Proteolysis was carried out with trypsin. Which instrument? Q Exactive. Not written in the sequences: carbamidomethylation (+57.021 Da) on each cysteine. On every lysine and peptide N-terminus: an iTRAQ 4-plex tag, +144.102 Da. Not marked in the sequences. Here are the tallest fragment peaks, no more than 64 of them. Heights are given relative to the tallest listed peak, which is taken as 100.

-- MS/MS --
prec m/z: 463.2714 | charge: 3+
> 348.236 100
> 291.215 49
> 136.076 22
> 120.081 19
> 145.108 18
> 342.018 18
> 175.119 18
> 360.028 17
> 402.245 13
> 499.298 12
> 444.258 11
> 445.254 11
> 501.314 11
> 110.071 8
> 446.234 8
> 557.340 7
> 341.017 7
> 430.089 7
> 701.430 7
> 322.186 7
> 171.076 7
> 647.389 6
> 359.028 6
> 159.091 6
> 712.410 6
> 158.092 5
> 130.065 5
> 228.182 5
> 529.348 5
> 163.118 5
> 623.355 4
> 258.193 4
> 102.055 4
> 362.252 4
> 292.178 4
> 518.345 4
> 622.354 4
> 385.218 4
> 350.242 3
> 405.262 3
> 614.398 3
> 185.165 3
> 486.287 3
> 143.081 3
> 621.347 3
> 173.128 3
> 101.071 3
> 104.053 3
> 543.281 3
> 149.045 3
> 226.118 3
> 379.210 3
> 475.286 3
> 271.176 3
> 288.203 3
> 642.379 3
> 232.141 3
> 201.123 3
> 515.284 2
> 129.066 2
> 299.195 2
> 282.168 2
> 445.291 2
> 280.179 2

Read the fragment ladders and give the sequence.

A precursor at m/z 463.2714 with charge 3+ means a neutral mass of 1386.792 Da.

Take water plus a proton (19.018) as the start and read the y series from the C-terminus:
y1 175.119: +156.101 = R
y3 402.245: +227.126 = a gap (could be A + R, or L/I + N, or Q + V, in either order)
y4 499.298: +97.053 = P
Mass difference, last y ion to MH+: 888.50 = residues not identified by this step

The b ladder begins at 1.007 (a proton) and is read from the N-terminus:
b1 258.193: +257.186 = L/I with the terminal +144.10
b2 405.262: +147.069 = F
b3 518.345: +113.083 = L/I
b4 647.389: +129.044 = E

Across the two ladders, b 647.389 to the complement of y 499.298: 242.12 = a gap (could be E + L/I, or N + Q, in either order)

Result: LFLE[242.12]P[227.126]R, incomplete where a mass is shown. L is written for L/I.

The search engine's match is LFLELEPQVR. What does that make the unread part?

242.12: LE, 242.127 by calculation
227.126: QV, 227.127 by calculation
Calculated mass 1386.799 Da; observed 1386.792 Da.

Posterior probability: 0.99
Marked peaks: 101.071 = imm. Q | 102.055 = imm. E | 120.081 = imm. F | 145.108 = cleaved tag | 158.092 = y1-NH3 | 175.119 = y1 | 258.193 = b1 | 385.218 = y3-NH3 | 402.245 = y3 | 405.262 = b2 | 499.298 = y4 | 518.345 = b3 | 647.389 = b4